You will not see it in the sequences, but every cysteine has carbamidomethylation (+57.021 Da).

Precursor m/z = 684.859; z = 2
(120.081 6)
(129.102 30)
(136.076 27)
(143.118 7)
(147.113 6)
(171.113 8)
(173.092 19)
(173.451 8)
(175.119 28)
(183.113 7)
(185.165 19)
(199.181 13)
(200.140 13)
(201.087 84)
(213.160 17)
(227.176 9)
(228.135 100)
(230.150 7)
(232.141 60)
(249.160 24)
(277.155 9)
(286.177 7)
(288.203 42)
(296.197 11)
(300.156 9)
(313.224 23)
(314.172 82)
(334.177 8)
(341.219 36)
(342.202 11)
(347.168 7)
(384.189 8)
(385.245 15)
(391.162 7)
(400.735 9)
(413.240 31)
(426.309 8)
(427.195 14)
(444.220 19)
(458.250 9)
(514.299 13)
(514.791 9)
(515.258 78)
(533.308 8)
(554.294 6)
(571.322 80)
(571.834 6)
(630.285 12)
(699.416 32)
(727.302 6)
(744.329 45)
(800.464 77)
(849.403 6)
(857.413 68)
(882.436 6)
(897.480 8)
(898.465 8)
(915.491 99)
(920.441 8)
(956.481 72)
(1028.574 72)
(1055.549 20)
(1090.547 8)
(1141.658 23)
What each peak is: y1 = 175.119 | y2 = 232.141 | y3 = 347.168 | y4 = 444.220 | y5 = 515.258 | y6 = 630.285 | y7 = 744.329 | y8 = 857.413 | y9 = 956.481 | y10 = 1055.549 | b2 = 201.087 | b3 = 314.172 | b4 = 413.240 | y4-NH3 = 427.195 | y7-NH3 = 727.302 | a2 = 173.092 | a3 = 286.177 | a4 = 385.245 | internal LV-CO = 185.165 | internal IN-CO = 200.140 | internal LV = 213.160 | internal IN = 228.135 | internal ELV = 342.202
Likeliest peptide: AELVVINDAPN[Deamidated]GR
Reliability: high
Lower-ranked matches: none found
Molecular formula: C58H97N17O21
Calculated monoisotopic mass: 1367.7045 Da
Explained intensity: 51%
Protein match: Phosphoglucosamine mutase (glmM, Q8R6A7)
Precursor neutral mass: 1367.703 Da
Stretches of unproven order: A1-E2

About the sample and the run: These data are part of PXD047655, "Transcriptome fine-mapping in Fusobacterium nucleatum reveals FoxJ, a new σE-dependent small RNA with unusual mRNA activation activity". Source organism: Fusobacterium nucleatum subsp. nucleatum ATCC 23726. The study maps transcript 5' and 3' ends in Fusobacterium nucleatum and characterises FoxJ, a sigma E-dependent small RNA. Proteomics compared cells overexpressing FoxJ from a plasmid with empty-plasmid controls, by analysis of an excised SDS gel band and by label-free total proteome analysis. The sample: strain: ATCC 23726; material: cells; genome: NZ_CP028109.1. The protease used was trypsin. Tandem mass spectra were obtained on Orbitrap Fusion by means of HCD fragmentation.